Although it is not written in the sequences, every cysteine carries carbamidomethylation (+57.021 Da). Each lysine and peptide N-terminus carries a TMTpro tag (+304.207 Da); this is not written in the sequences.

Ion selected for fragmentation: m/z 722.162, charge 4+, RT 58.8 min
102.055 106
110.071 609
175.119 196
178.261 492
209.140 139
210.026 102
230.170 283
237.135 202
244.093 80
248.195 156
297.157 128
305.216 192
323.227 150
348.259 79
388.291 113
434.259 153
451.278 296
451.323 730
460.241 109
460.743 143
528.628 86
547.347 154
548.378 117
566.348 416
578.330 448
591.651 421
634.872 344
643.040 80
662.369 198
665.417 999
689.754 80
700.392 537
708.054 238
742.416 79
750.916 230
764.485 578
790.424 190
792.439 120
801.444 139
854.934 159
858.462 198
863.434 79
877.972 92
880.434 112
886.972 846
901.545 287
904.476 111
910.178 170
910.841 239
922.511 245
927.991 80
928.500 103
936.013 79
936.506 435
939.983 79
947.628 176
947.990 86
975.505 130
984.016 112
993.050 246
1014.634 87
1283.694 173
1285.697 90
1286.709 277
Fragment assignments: 451.323 = y1, 566.348 = y2, 665.417 = y3, 764.485 = y4, 901.545 = y5, 451.278 = y5^2, 1014.634 = y6, 578.330 = b5^2, 634.872 = b6^2, 700.392 = b7^2, 750.916 = b8^2, 801.444 = b9^2, 858.462 = b10^2, 886.972 = b11^2, 936.506 = b12^2, 993.050 = b13^2, 708.054 = b14^3, 792.439 = b9-H2O^2, 877.972 = b11-H2O^2, 927.991 = b12-NH3^2, 209.140 = internal HV-CO, 237.135 = internal HV, 102.055 = immonium E, 110.071 = immonium H, 305.216 = intact tag, 928.500 = b12-NH3^2 13C
Likeliest peptide: SKESDIMTTNGVIHVVDK (confidence 0.99)
Elemental formula: C107[13C]21H216N26[15N]6O39S
Backbone bonds with an ion: 13 of 17
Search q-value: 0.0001
From protein: Periostin (Postn, Q62009)
Species: Mus musculus

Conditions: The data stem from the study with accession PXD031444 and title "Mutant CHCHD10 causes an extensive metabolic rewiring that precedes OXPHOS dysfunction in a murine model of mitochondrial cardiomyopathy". Sample source (organism): Mus musculus. Experimental condition: material: heart. Enzyme: trypsin. Instrument: Orbitrap Fusion Lumos, HCD.